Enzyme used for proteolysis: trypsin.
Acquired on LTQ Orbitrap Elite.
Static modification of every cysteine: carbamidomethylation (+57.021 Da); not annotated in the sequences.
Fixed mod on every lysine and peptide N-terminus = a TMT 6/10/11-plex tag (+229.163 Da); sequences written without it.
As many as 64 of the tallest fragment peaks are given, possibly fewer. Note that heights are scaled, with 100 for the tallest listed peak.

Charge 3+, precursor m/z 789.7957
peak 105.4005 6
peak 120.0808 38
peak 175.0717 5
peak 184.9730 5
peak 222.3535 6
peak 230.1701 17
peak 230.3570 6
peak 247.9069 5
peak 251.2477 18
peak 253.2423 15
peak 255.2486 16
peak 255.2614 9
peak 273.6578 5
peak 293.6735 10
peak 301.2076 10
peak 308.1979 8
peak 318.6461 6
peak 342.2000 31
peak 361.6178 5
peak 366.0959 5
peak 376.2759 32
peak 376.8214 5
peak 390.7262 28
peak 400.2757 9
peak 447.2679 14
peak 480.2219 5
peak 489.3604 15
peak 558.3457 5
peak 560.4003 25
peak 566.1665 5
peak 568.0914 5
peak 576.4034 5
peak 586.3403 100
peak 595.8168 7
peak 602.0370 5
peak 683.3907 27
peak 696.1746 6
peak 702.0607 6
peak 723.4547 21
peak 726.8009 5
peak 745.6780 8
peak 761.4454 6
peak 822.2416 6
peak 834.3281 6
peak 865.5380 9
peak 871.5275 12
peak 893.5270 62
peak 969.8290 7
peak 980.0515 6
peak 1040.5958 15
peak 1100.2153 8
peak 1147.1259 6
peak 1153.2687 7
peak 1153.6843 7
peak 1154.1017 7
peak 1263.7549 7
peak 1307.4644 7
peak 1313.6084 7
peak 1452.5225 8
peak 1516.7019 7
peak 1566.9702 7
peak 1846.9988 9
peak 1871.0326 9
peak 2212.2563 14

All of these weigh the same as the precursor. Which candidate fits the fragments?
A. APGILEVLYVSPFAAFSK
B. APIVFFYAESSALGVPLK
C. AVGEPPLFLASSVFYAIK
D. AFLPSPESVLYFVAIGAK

C; AVGEPPLFLASSVFYAIK. The counts of b and y ions that match are 2 for A, 3 for B, 11 for C and 2 for D.

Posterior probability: 0.99
Peaks accounted for: 376.2759 y1 +K | 489.3604 y2 +I | 560.4003 y3 +A | 723.4547 y4 +Y | 301.2076 b1 +A | 400.2757 b2 +V | 586.3403 b4 +GE | 683.3907 b5 +P | 893.5270 b7 +PL | 1040.5958 b8 +F | 1153.6843 b9 +L | 558.3457 a4 | 865.5380 a7 | 175.0717 SS internal | 308.1979 PPL internal | 120.0808 Imm-F | 230.1701 whole tag